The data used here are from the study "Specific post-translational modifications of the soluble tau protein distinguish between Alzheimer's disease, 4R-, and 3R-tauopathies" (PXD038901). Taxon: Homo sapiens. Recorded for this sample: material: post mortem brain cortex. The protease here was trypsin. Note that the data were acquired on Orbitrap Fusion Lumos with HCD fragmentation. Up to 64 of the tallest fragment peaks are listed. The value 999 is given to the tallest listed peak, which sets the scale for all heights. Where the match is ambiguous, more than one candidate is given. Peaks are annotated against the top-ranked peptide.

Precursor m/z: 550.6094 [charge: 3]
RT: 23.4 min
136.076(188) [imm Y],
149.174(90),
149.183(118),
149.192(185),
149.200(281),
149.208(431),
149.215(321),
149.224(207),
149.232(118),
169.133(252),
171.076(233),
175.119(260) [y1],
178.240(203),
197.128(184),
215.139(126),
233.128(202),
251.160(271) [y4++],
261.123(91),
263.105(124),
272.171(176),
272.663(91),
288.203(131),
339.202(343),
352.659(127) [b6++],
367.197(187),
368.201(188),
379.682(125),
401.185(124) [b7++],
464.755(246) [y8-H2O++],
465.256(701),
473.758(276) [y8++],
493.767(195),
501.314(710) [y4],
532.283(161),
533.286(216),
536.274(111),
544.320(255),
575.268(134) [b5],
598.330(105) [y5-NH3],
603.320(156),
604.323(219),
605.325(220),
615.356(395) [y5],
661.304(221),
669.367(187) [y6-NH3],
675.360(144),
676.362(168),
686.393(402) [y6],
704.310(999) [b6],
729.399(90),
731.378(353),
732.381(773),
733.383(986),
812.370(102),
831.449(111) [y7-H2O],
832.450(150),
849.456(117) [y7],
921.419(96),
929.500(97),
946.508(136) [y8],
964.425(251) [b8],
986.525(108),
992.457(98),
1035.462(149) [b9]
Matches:
1. [Carbamyl]-GGNRFEPYANPTKR (possible)